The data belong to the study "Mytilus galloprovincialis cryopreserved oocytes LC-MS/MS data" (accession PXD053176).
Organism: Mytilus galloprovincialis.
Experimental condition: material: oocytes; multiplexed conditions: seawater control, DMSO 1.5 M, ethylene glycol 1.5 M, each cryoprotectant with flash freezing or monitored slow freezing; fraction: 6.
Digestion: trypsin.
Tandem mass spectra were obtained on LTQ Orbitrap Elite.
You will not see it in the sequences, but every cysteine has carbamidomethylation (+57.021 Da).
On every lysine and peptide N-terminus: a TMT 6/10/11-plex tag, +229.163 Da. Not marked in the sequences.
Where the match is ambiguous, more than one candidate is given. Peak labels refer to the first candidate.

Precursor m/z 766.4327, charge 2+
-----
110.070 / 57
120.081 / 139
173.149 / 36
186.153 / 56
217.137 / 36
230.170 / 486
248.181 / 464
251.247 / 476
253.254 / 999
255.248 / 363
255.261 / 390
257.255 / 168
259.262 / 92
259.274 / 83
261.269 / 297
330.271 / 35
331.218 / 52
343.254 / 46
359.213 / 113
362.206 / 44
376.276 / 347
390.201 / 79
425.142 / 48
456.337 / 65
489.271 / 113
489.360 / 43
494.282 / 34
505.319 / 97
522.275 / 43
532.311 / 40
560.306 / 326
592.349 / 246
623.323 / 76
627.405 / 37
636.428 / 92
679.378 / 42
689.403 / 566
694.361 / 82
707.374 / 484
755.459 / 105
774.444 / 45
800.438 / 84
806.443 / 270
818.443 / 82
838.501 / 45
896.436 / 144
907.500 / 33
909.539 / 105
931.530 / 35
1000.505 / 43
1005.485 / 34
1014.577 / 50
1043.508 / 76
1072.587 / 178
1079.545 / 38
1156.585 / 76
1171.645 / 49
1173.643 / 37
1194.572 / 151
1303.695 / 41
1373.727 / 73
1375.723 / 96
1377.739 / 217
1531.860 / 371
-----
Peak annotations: 376.276 is y1 +K; 489.360 is y2 +L; 636.428 is y3 +F; 838.501 is y5 +AM; 909.539 is y6 +A; 1173.643 is y8 +YT; 359.213 is b1 +Q(deam); 522.275 is b2 +Y; 623.323 is b3 +T; 694.361 is b4 +A; 896.436 is b6 +AM; 1043.508 is b7 +F; 1156.585 is b8 +L; 331.218 is a1; 494.282 is a2; 1531.860 is p; 120.081 is imm(F); 230.170 is tag ion
Hits:
#1 Q(deam)YTAAMFLK	secure, 99%
Formula: C66[13C]8H116N12[15N]2O18S; Monoisotopic mass: 1530.8522 Da; Bonds covered: 7 of 8; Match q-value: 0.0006; Protein match: Eukaryotic translation initiation factor 3 subunit C (MGAL_10B020145, A0A8B6D4L3); Protein positions: 234-242; Organism: Mytilus galloprovincialis; Stretches of unproven order: A5-M6